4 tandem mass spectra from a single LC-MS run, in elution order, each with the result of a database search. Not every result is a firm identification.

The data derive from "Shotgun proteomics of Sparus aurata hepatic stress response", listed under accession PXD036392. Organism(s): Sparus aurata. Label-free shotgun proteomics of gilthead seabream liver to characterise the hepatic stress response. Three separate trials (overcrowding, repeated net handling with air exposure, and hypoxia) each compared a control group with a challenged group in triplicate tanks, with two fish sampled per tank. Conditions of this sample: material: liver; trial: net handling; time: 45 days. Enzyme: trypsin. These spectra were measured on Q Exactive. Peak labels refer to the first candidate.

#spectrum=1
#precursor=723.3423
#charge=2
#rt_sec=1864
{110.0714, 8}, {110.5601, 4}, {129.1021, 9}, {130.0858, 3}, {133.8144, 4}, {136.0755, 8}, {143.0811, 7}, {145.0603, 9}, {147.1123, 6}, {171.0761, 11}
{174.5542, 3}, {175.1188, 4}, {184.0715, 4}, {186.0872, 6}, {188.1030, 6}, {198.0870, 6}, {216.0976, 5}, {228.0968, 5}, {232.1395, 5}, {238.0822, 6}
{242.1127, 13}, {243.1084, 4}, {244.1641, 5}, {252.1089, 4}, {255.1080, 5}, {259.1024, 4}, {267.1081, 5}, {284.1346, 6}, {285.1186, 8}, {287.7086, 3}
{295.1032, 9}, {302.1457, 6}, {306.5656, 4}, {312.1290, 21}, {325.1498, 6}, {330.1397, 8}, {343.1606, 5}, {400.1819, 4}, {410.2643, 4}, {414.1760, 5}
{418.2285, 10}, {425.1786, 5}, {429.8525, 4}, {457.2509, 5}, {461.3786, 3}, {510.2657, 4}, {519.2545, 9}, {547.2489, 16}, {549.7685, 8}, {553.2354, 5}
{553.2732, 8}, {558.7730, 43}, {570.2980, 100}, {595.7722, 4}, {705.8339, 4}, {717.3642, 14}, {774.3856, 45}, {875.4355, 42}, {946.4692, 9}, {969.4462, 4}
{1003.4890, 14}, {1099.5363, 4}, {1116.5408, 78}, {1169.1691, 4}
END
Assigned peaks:
m/z 175.1188: y1
m/z 232.1395: y2
m/z 457.2509: y5
m/z 570.2980: y6
m/z 717.3642: y7
m/z 774.3856: y8
m/z 875.4355: y9
m/z 946.4692: y10
m/z 1003.4890: y11
m/z 1116.5408: y12
m/z 558.7730: y12(2+)
m/z 186.0872: b3
m/z 243.1084: b4
m/z 330.1397: b5
m/z 553.2732: y6-NH3
m/z 549.7685: y12-H2O(2+)
m/z 312.1290: b5-H2O
m/z 425.1786: b6-H2O
m/z 553.2354: b8-H2O
m/z 302.1457: a5
m/z 143.0811: P[Oxidation]G-CO internal
m/z 145.0603: GS internal
m/z 171.0761: P[Oxidation]G internal
m/z 198.0870: AGS-H2O internal
m/z 216.0976: AGS internal
m/z 242.1127: P[Oxidation]GA internal
m/z 343.1606: P[Oxidation]GAT internal
m/z 400.1819: P[Oxidation]GATG internal
m/z 547.2489: P[Oxidation]GATGF internal
Shortlist:
1) GGAGSP[Oxidation]GATGFP[Oxidation]GPAGR (0.75)
2) none of these (0.25)

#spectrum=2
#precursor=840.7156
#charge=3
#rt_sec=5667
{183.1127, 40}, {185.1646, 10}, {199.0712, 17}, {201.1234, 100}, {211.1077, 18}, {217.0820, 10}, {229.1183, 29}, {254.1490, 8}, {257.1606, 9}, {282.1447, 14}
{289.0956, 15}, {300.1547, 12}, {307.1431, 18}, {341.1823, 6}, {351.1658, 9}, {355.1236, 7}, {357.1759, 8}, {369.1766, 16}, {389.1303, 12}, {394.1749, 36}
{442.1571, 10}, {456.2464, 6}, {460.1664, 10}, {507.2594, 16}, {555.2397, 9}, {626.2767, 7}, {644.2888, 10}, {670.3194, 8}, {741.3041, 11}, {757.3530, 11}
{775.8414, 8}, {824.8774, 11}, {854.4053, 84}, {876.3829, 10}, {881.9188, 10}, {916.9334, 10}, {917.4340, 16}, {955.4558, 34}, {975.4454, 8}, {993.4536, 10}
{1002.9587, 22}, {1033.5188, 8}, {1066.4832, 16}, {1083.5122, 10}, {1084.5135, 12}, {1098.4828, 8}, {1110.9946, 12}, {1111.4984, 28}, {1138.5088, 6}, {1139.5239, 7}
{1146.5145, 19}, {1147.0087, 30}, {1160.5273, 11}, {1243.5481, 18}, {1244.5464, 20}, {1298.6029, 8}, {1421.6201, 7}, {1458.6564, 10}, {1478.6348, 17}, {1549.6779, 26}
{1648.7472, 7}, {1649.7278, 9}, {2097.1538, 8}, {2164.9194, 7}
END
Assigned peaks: -
Shortlist: none found

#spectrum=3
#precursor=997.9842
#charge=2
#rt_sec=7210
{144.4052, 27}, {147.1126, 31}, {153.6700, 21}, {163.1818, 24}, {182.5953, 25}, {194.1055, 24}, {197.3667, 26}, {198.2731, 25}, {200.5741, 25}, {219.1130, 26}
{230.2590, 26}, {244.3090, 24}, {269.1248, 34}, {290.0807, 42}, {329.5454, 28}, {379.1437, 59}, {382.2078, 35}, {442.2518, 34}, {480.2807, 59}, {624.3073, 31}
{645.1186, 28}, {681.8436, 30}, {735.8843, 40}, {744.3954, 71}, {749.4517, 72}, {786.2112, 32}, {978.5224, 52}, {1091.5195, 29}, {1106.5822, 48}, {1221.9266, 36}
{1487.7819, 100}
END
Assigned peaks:
m/z 147.1126: y1
m/z 480.2807: y4
m/z 749.4517: y7
m/z 978.5224: y9
m/z 1106.5822: y10
m/z 1487.7819: y14
m/z 744.3954: y14(2+)
m/z 219.1130: b2
m/z 379.1437: b3
m/z 735.8843: y14-NH3(2+)
m/z 269.1248: PGN internal
m/z 290.0807: C[Carbamidomethyl]E internal
m/z 382.2078: PGNI internal
m/z 624.3073: PGNIQN internal
Shortlist:
1) AFC[Carbamidomethyl]EPGNIQNN[Deamidated]GVLSFVK (0.85)
2) AFC[Carbamidomethyl]EPGNIQN[Deamidated]NGVLSFVK (0.05)

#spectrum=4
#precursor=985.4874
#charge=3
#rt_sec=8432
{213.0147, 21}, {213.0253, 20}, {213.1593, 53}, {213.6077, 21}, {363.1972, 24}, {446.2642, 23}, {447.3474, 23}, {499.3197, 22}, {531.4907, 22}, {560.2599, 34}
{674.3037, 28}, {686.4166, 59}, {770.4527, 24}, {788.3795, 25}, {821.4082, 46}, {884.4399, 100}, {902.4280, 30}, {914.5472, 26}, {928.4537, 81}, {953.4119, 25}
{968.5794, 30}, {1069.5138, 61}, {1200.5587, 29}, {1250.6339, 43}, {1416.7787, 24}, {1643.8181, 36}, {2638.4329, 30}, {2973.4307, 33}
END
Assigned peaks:
m/z 560.2599: y4
m/z 674.3037: y5
m/z 884.4399: y7
m/z 1069.5138: y9
m/z 1200.5587: y10
m/z 1250.6339: b12
m/z 821.4082: b15(2+)
Shortlist:
1) PIDRGPSVLAEDYLDIMGQPINPQC[Carbamidomethyl]R (0.90)